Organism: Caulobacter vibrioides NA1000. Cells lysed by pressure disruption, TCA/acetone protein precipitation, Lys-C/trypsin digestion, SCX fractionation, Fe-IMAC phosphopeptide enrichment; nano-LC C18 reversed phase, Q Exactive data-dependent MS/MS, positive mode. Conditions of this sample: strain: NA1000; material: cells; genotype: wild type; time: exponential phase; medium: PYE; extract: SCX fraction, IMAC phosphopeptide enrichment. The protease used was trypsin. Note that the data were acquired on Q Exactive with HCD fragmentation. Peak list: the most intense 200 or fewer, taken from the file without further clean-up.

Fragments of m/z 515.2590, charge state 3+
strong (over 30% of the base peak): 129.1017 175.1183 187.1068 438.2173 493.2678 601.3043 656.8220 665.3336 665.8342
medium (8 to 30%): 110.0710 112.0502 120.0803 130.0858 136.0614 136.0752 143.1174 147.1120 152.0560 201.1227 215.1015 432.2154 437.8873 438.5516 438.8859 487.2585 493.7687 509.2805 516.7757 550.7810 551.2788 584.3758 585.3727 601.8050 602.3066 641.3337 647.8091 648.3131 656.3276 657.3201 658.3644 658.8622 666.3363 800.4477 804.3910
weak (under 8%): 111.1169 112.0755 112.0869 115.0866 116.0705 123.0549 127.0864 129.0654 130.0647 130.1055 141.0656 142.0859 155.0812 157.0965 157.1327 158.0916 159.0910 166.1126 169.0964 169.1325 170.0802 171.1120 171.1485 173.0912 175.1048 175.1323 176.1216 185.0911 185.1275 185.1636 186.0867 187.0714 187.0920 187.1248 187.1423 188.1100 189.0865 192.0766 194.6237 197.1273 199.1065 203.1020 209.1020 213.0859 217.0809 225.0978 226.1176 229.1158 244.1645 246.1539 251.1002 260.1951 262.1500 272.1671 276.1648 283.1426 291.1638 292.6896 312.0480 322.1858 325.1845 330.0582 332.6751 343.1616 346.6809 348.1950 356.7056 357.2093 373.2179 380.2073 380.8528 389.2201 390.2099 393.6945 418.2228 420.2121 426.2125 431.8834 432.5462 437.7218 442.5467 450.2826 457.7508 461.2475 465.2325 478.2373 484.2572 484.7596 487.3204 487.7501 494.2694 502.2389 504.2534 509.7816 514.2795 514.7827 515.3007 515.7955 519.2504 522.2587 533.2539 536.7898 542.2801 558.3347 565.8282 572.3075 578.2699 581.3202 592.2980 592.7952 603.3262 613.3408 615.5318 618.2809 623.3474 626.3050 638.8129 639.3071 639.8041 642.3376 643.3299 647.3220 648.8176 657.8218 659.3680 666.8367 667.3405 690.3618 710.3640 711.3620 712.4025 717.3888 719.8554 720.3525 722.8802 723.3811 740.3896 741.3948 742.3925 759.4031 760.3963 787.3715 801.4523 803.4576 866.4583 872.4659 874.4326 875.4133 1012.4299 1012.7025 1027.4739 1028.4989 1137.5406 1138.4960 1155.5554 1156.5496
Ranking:
- DVQTDAHLARFDR - 0.99
Formula: C65H102N22O22
Calculated mass: 1542.7539 Da
Precursor mass error: +0.8 ppm
Bonds covered: 8 of 12
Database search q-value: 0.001
Order not fixed by the main ion series: D1-V2, A9-D12
Annotated peaks:
187.1068  a2
665.3336  y11^2
601.3043  y10^2
175.1183  y1
656.8220  y11-NH3^2
665.8342  y11^2 M+1
493.2678  y8^2
657.3201  y11-NH3^2 M+1
601.8050  y10^2 M+1
493.7687  y8^2 M+1
120.0803  F immonium
215.1015  b2
656.3276  y11-H2O^2
666.3363  y11^2 M+2
550.7810  y9^2
110.0710  H immonium
602.3066  y10^2 M+2
551.2788  y9^2 M+1
657.8218  y11-NH3^2 M+2
647.3220  y5-NH3
188.1100  a2 M+1
592.2980  y10-H2O^2
494.2694  y8^2 M+2
389.2201  y6^2
176.1216  y1 M+1
158.0916  y1-NH3
157.1327  int. LA-CO
112.0869  R-NH3 immonium
457.7508  y7^2
484.2572  y8-H2O^2
484.7596  y8-H2O^2 M+1
592.7952  y10-H2O^2 M+1
189.0865  int. TD-CO
666.8367  y11^2 M+3
217.0809  int. TD
185.1275  int. LA
343.1616  b3
322.1858  int. AHL
187.0714  int. DA
209.1020  int. AH
332.6751  y5^2